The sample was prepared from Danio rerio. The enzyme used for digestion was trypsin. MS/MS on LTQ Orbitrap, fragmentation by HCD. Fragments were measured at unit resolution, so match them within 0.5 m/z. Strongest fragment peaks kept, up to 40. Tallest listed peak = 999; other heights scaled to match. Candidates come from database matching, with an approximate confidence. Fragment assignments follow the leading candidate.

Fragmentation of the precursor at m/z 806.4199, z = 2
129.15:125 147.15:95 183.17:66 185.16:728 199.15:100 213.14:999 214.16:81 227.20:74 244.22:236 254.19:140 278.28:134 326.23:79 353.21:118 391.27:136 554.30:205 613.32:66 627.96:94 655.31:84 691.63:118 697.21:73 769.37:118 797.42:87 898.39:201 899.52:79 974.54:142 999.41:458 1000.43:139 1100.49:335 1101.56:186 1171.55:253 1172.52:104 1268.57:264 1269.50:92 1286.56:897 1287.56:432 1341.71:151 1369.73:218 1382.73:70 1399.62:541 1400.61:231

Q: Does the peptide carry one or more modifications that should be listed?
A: Yes, report formylation on S4.

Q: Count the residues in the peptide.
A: The peptide is 14 residues long.

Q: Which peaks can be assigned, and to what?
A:
m/z 147.15: y1+
m/z 278.28: y2+
m/z 391.27: y3+
m/z 554.30: y4+
m/z 655.31: y5+
m/z 769.37: y6+
m/z 898.39: y7+
m/z 999.41: y8+
m/z 1100.49: y9+
m/z 1171.55: y10+
m/z 1286.56: y11+
m/z 1399.62: y12+
m/z 213.14: b2+
m/z 326.23: b3+
m/z 613.32: b6+
m/z 129.15: y1-H2O+
m/z 1268.57: y11-H2O+
m/z 1382.73: y12-NH3+
m/z 185.16: a2+
m/z 797.42: precursor-H2O++
m/z 899.52: y7+ isotope
m/z 1000.43: y8+ isotope
m/z 1101.56: y9+ isotope
m/z 1172.52: y10+ isotope
m/z 1287.56: y11+ isotope
m/z 1400.61: y12+ isotope

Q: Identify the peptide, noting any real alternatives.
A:
  VLIS(+27.99)ATTENTYLMK: very likely

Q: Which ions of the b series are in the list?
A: b2, b3 and b6.

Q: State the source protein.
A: Vitellogenin 1 (vtg1, Q1LWN2), residues 58 to 71 (not unique: other genes encoding it, 1).

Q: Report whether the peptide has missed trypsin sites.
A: There are none.

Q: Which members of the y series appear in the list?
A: y1, y2, y3, y4, y5, y6, y7, y8, y9, y10, y11 and y12.